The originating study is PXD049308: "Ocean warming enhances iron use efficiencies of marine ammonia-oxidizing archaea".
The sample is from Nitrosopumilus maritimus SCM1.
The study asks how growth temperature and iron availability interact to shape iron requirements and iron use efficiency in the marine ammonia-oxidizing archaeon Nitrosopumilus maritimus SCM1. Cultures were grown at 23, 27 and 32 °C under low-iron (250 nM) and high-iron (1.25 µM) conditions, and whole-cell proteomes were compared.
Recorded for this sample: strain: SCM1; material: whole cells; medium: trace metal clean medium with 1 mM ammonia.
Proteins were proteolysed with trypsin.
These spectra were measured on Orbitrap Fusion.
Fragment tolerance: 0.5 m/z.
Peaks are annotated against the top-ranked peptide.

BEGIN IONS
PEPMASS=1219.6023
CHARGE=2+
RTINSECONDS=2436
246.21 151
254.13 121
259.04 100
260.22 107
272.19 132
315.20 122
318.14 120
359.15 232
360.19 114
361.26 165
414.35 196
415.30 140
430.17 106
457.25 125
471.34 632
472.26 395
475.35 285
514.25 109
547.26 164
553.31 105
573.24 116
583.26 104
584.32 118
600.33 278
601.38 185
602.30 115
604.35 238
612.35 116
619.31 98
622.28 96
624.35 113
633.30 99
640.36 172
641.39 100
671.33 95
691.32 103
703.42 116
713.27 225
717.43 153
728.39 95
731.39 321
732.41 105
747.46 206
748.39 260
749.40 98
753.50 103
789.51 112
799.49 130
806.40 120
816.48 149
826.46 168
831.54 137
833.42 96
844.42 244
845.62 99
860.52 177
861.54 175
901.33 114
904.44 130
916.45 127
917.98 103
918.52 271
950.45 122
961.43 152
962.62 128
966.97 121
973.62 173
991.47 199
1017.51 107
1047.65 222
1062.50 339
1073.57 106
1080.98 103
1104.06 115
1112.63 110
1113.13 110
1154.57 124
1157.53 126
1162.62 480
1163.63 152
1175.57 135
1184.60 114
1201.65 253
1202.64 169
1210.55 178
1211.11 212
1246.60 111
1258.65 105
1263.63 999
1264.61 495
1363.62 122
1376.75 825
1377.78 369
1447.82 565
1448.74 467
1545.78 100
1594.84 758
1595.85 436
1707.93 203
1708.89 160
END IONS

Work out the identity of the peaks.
[(260.22, "y2+"), (361.26, "y3+"), (475.35, "y4+"), (604.35, "y5+"), (717.43, "y6+"), (831.54, "y7+"), (918.52, "y8+"), (1047.65, "y9+"), (1162.62, "y10+"), (1263.63, "y11+"), (1376.75, "y12+"), (1447.82, "y13+"), (1594.84, "y14+"), (1707.93, "y15+"), (1112.63, "y22++"), (272.19, "b3+"), (457.25, "b6+"), (514.25, "b7+"), (731.39, "b9+"), (844.42, "b10+"), (991.47, "b11+"), (1062.50, "b12+"), (1175.57, "b13+"), (1246.60, "y11-NH3+"), (254.13, "b3-H2O+"), (553.31, "b8-H2O+"), (713.27, "b9-H2O+"), (826.46, "b10-H2O+"), (1157.53, "b13-H2O+"), (1258.65, "b14-H2O+"), (315.20, "a4+"), (703.42, "a9+"), (816.48, "a10+"), (1210.55, "parent-H2O++"), (732.41, "b9+ 13C"), (1163.63, "y10+ 13C"), (1264.61, "y11+ 13C"), (1377.78, "y12+ 13C"), (1448.74, "y13+ 13C"), (1595.85, "y14+ 13C"), (1708.89, "y15+ 13C")]

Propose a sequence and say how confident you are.
ITGAGGGGC(cam)IFALTDESNLENTIK
Match confidence: 0.99

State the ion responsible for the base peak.
The peak at m/z 1263.63 belongs to y11+, i.e. the last 11 residues (TDESNLENTIK), charge 1+.